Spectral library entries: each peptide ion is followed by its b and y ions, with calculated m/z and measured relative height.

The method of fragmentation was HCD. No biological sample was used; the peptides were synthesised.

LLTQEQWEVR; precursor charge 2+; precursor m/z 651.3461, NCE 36
  moz = 175.119, ab = 28, id = y1
  moz = 227.175, ab = 37, id = b2
  moz = 274.187, ab = 43, id = y2
  moz = 328.223, ab = 7, id = b3
  moz = 403.230, ab = 19, id = y3
  moz = 538.262, ab = 1, id = y8^2
  moz = 585.324, ab = 1, id = b5
  moz = 589.309, ab = 38, id = y4
  moz = 717.368, ab = 46, id = y5
  moz = 846.410, ab = 83, id = y6
  moz = 974.469, ab = 44, id = y7
  moz = 1075.517, ab = 100, id = y8
  moz = 1188.601, ab = 10, id = y9

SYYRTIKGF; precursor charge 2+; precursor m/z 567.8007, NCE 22
  moz = 166.086, ab = 9, id = y1
  moz = 223.108, ab = 87, id = y2
  moz = 251.103, ab = 20, id = b2
  moz = 351.203, ab = 35, id = y3
  moz = 442.753, ab = 10, id = y7^2
  moz = 456.751, ab = 36, id = b7^2
  moz = 485.261, ab = 68, id = b8^2
  moz = 524.285, ab = 5, id = y8^2
  moz = 570.267, ab = 8, id = b4
  moz = 671.315, ab = 5, id = b5
  moz = 721.436, ab = 5, id = y6
  moz = 784.399, ab = 100, id = b6
  moz = 884.499, ab = 34, id = y7
  moz = 912.494, ab = 58, id = b7
  moz = 969.515, ab = 6, id = b8

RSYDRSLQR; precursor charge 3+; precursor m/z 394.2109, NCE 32
  moz = 175.119, ab = 69, id = y1
  moz = 208.634, ab = 2, id = y3^2
  moz = 244.140, ab = 12, id = b2
  moz = 303.178, ab = 40, id = y2
  moz = 330.201, ab = 67, id = y5^2
  moz = 339.670, ab = 28, id = b5^2
  moz = 383.186, ab = 33, id = b6^2
  moz = 387.714, ab = 5, id = y6^2
  moz = 407.204, ab = 26, id = b3
  moz = 416.262, ab = 35, id = y3
  moz = 439.728, ab = 26, id = b7^2
  moz = 469.246, ab = 18, id = y7^2
  moz = 503.294, ab = 64, id = y4
  moz = 503.757, ab = 31, id = b8^2
  moz = 512.762, ab = 100, id = y8^2
  moz = 522.231, ab = 70, id = b4

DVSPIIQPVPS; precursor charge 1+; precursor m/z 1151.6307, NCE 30
  moz = 203.103, ab = 100, id = y2
  moz = 215.103, ab = 5, id = b2
  moz = 302.135, ab = 12, id = b3
  moz = 302.171, ab = 7, id = y3
  moz = 399.187, ab = 22, id = b4
  moz = 399.224, ab = 10, id = y4
  moz = 512.271, ab = 48, id = b5
  moz = 527.282, ab = 19, id = y5
  moz = 625.356, ab = 33, id = b6
  moz = 753.414, ab = 26, id = b7
  moz = 850.467, ab = 13, id = b8
  moz = 949.535, ab = 8, id = b9

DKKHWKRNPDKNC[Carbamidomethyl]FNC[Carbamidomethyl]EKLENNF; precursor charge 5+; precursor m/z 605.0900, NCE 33
  moz = 166.086, ab = 100, id = y1
  moz = 244.129, ab = 25, id = b2
  moz = 255.145, ab = 1, id = b4^2
  moz = 280.129, ab = 3, id = y2
  moz = 372.224, ab = 16, id = b3
  moz = 435.899, ab = 4, id = b10^3
  moz = 478.597, ab = 5, id = b11^3
  moz = 490.283, ab = 6, id = b7^2
  moz = 509.283, ab = 5, id = b4
  moz = 516.611, ab = 8, id = b12^3
  moz = 547.304, ab = 13, id = b8^2
  moz = 569.955, ab = 14, id = b13^3
  moz = 595.831, ab = 5, id = b9^2
  moz = 618.978, ab = 19, id = b14^3
  moz = 653.344, ab = 21, id = b10^2
  moz = 656.992, ab = 19, id = b15^3
  moz = 710.335, ab = 17, id = b16^3
  moz = 753.350, ab = 48, id = b17^3
  moz = 796.048, ab = 11, id = b18^3
  moz = 833.743, ab = 9, id = b19^3
  moz = 876.757, ab = 6, id = b20^3
  moz = 927.963, ab = 6, id = b14^2
  moz = 984.984, ab = 6, id = b15^2
  moz = 1129.521, ab = 8, id = b17^2

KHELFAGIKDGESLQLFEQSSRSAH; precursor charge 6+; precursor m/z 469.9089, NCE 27
  moz = 156.077, ab = 60, id = y1
  moz = 227.114, ab = 2, id = y2
  moz = 266.161, ab = 3, id = b2
  moz = 314.146, ab = 3, id = y3
  moz = 322.659, ab = 6, id = y6^2
  moz = 328.182, ab = 5, id = b5^2
  moz = 350.165, ab = 10, id = y9^3
  moz = 363.700, ab = 4, id = b6^2
  moz = 386.688, ab = 20, id = y7^2
  moz = 395.204, ab = 3, id = b3
  moz = 442.566, ab = 5, id = b12^3
  moz = 451.210, ab = 59, id = y8^2
  moz = 470.247, ab = 68, id = y4
  moz = 471.577, ab = 22, id = b13^3
  moz = 508.288, ab = 7, id = b4
  moz = 524.744, ab = 100, id = y9^2
  moz = 551.958, ab = 5, id = b15^3
  moz = 557.279, ab = 7, id = y5
  moz = 570.314, ab = 3, id = b10^2
  moz = 581.286, ab = 56, id = y10^2
  moz = 644.311, ab = 18, id = y6
  moz = 645.315, ab = 12, id = y11^2
  moz = 655.356, ab = 8, id = b5
  moz = 663.346, ab = 23, id = b12^2
  moz = 706.862, ab = 79, id = b13^2
  moz = 726.393, ab = 5, id = b6
  moz = 763.404, ab = 24, id = b14^2
  moz = 772.370, ab = 12, id = y7
  moz = 783.415, ab = 4, id = b7
  moz = 827.433, ab = 12, id = b15^2
  moz = 896.499, ab = 10, id = b8
  moz = 901.412, ab = 6, id = y8

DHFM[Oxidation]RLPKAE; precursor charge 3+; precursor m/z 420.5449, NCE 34
  moz = 148.060, ab = 78, id = y1
  moz = 219.098, ab = 30, id = y2
  moz = 253.093, ab = 100, id = b2
  moz = 347.193, ab = 6, id = y3
  moz = 352.153, ab = 11, id = b5^2
  moz = 357.219, ab = 3, id = y6^2
  moz = 400.162, ab = 12, id = b3
  moz = 408.695, ab = 11, id = b6^2
  moz = 430.737, ab = 11, id = y7^2
  moz = 444.245, ab = 15, id = y4
  moz = 457.221, ab = 6, id = b7^2
  moz = 504.271, ab = 22, id = y8^2
  moz = 521.269, ab = 8, id = b8^2
  moz = 556.787, ab = 4, id = b9^2
  moz = 703.298, ab = 3, id = b5
  moz = 713.430, ab = 2, id = y6
  moz = 816.382, ab = 4, id = b6

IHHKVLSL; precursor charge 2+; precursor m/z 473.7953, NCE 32
  moz = 110.071, ab = 54, id = imm(H)
  moz = 132.102, ab = 23, id = y1
  moz = 219.134, ab = 59, id = y2
  moz = 251.150, ab = 100, id = b2
  moz = 258.656, ab = 2, id = b4^2
  moz = 308.190, ab = 15, id = b5^2
  moz = 332.218, ab = 3, id = y3
  moz = 348.724, ab = 11, id = y6^2
  moz = 364.732, ab = 14, id = b6^2
  moz = 388.209, ab = 19, id = b3
  moz = 408.248, ab = 22, id = b7^2
  moz = 417.253, ab = 97, id = y7^2
  moz = 431.286, ab = 1, id = y4
  moz = 516.304, ab = 11, id = b4
  moz = 559.381, ab = 20, id = y5
  moz = 615.373, ab = 33, id = b5
  moz = 696.440, ab = 84, id = y6
  moz = 728.457, ab = 11, id = b6
  moz = 815.489, ab = 3, id = b7

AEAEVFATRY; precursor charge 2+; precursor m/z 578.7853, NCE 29
  moz = 182.081, ab = 3, id = y1
  moz = 201.087, ab = 81, id = b2
  moz = 272.124, ab = 28, id = b3
  moz = 338.182, ab = 5, id = y2
  moz = 378.706, ab = 3, id = y6^2
  moz = 401.167, ab = 25, id = b4
  moz = 439.230, ab = 12, id = y3
  moz = 500.235, ab = 7, id = b5
  moz = 510.267, ab = 33, id = y4
  moz = 647.304, ab = 2, id = b6
  moz = 657.336, ab = 100, id = y5
  moz = 756.404, ab = 53, id = y6
  moz = 885.446, ab = 29, id = y7
  moz = 956.484, ab = 54, id = y8
  moz = 975.489, ab = 2, id = b9

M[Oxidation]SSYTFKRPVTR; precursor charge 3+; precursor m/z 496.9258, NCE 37
  moz = 175.119, ab = 40, id = y1
  moz = 235.075, ab = 12, id = b2
  moz = 236.648, ab = 3, id = y4^2
  moz = 276.167, ab = 8, id = y2
  moz = 314.698, ab = 8, id = y5^2
  moz = 378.746, ab = 16, id = y6^2
  moz = 452.280, ab = 35, id = y7^2
  moz = 472.288, ab = 45, id = y4
  moz = 502.804, ab = 100, id = y8^2
  moz = 584.335, ab = 57, id = y9^2
  moz = 627.851, ab = 81, id = y10^2
  moz = 671.367, ab = 58, id = y11^2

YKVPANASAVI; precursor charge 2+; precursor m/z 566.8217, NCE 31
  moz = 132.102, ab = 44, id = y1
  moz = 231.170, ab = 36, id = y2
  moz = 292.166, ab = 22, id = b2
  moz = 337.187, ab = 2, id = b6^2
  moz = 372.706, ab = 8, id = b7^2
  moz = 391.234, ab = 21, id = b3
  moz = 416.222, ab = 13, id = b8^2
  moz = 451.740, ab = 16, id = b9^2
  moz = 501.274, ab = 6, id = b10^2
  moz = 559.324, ab = 3, id = b5
  moz = 673.367, ab = 4, id = b6
  moz = 742.409, ab = 10, id = y8
  moz = 744.404, ab = 8, id = b7
  moz = 831.436, ab = 12, id = b8
  moz = 841.478, ab = 4, id = y9
  moz = 902.473, ab = 100, id = b9
  moz = 969.573, ab = 1, id = y10
  moz = 1001.541, ab = 32, id = b10

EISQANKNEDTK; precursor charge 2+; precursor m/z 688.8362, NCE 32
  moz = 147.113, ab = 38, id = y1
  moz = 243.134, ab = 11, id = b2
  moz = 248.160, ab = 100, id = y2
  moz = 330.166, ab = 6, id = b3
  moz = 363.187, ab = 10, id = y3
  moz = 524.257, ab = 8, id = y9^2
  moz = 567.773, ab = 54, id = y10^2
  moz = 606.273, ab = 26, id = y5
  moz = 624.315, ab = 5, id = y11^2
  moz = 734.368, ab = 9, id = y6
  moz = 848.411, ab = 28, id = y7
  moz = 919.448, ab = 65, id = y8
  moz = 1129.512, ab = 23, id = b10
  moz = 1134.539, ab = 36, id = y10

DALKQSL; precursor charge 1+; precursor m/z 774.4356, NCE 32
  moz = 132.102, ab = 9, id = y1
  moz = 187.071, ab = 41, id = b2
  moz = 300.155, ab = 46, id = b3
  moz = 347.193, ab = 16, id = y3
  moz = 428.250, ab = 24, id = b4
  moz = 475.287, ab = 73, id = y4
  moz = 556.309, ab = 100, id = b5
  moz = 588.372, ab = 13, id = y5
  moz = 643.341, ab = 33, id = b6
  moz = 659.409, ab = 4, id = y6